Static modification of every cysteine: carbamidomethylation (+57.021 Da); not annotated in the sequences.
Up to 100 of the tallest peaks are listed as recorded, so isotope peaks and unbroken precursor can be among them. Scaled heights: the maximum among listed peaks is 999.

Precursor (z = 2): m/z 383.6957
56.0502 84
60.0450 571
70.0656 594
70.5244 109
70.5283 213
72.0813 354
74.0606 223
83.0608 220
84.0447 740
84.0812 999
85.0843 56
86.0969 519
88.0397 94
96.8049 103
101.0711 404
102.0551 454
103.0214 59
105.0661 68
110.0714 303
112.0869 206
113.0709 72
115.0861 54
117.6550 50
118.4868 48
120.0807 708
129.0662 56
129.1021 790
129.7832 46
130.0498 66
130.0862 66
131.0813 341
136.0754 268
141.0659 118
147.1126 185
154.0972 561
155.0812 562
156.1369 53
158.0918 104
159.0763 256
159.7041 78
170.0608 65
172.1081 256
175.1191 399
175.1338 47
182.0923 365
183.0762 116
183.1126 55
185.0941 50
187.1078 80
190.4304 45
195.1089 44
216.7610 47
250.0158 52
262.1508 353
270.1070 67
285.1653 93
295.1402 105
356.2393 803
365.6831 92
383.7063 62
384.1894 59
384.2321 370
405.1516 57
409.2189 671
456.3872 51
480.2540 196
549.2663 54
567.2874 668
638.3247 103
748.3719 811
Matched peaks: {"60.0450": "imm(S)", "84.0447": "imm(Q-NH3)", "101.0711": "a1", "112.0869": "imm(R-NH3)", "120.0807": "imm(F)", "158.0918": "y1-NH3", "172.1081": "a2", "175.1191": "y1", "182.0923": "b2-H2O", "183.0762": "b2-NH3", "262.1508": "y2", "270.1070": "b3-NH3", "409.2189": "y3", "480.2540": "y4", "567.2874": "y5", "638.3247": "y6"}
Suggested sequence: QASAFSR
Estimated probability: 99%
Runners-up: none
PTMs: none
Formula: C32H51N11O11
Mass error: -0.1 ppm
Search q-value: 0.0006
Protein: Transforming growth factor-beta-induced protein ig-h3 (TGFBI, Q15582)
Measured neutral mass: 765.377 Da

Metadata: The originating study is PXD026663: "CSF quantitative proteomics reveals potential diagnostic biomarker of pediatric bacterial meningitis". Sample organism: Homo sapiens. Recorded for this sample: material: cerebrospinal fluid. The digestion used trypsin. Spectrometer: Q Exactive. Multiply charged fragments may be listed at their singly charged m/z, since the data were charge-deconvoluted.